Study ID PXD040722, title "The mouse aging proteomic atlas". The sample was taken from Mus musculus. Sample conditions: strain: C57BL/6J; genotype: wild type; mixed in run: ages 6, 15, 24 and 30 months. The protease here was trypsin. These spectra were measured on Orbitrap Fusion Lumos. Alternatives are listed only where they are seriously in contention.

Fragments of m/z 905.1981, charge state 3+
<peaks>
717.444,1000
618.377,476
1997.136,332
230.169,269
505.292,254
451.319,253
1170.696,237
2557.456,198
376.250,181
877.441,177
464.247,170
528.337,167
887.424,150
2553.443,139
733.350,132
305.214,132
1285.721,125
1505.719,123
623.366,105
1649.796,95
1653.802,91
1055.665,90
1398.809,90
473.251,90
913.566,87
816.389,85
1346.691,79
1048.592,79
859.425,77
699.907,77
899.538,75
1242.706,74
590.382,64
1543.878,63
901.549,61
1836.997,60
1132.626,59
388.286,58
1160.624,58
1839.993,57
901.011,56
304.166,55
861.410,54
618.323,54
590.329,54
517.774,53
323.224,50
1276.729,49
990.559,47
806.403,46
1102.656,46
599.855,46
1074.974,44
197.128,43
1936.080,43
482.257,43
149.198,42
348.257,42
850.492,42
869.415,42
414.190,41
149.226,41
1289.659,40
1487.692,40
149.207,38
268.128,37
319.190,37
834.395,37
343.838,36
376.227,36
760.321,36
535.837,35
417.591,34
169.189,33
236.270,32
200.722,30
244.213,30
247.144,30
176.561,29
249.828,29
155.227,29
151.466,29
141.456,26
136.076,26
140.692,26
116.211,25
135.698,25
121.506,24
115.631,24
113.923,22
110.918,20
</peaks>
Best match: (+304.21)-AEIVPVTTTVLDDK(+304.21)GDK(+304.21) (confident, 99%)
PTMs: a TMTpro tag on the N-terminus, a TMTpro tag on K14 and a TMTpro tag on K17; Mass error: -0.2 ppm; Backbone bonds with an ion: 12 of 16; From protein: 3-ketoacyl-CoA thiolase A, peroxisomal (Acaa1a, Q921H8); Order not shown by the fragments: P5-V6, T8-V10, G15-D16
Annotation: 451.319 y1 | 623.366 y3 | 1055.665 y4 | 528.337 y4(2+) | 1170.696 y5 | 1285.721 y6 | 1398.809 y7 | 699.907 y7(2+) | 850.492 y10(2+) | 901.011 y11(2+) | 1997.136 y13 | 376.250 b1 | 505.292 b2 | 618.377 b3 | 717.444 b4 | 913.566 b6 | 1543.878 b12 | 990.559 y13-NH3(2+) | 348.257 a1 | 590.382 a3 | 197.128 internal-VP | 305.214 tag ion